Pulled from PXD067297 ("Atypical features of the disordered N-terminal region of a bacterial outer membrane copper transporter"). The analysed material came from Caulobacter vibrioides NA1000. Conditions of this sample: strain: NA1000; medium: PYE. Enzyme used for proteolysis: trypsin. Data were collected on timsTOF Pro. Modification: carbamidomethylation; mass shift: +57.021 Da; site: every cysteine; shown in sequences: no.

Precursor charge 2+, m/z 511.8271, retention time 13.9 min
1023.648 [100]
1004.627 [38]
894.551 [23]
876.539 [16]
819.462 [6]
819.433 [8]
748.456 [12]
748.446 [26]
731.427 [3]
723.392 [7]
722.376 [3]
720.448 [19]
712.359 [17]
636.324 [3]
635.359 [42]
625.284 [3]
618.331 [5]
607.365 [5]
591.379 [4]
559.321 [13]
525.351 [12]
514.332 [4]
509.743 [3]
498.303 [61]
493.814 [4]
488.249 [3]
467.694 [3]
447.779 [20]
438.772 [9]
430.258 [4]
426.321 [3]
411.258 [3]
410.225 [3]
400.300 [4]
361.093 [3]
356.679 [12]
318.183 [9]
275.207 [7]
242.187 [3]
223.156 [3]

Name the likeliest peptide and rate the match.
RLLDHLKK
Est. probability: 95%
Other contenders: none

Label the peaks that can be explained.
y2: 275.21
b5 2+: 318.18
b7-NH3 2+: 430.26
b7 2+: 438.77
b4: 498.30
y4: 525.35
a5: 607.37
b5-NH3: 618.33
b5: 635.36
a6: 720.45
b6-NH3: 731.43
b6: 748.45
b7: 876.54

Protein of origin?
Small ribosomal subunit protein uS15 (rpsO, B8GWZ1), residues 65 to 72.

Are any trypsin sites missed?
2 (after R1 and K7).

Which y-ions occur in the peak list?
y2 and y4.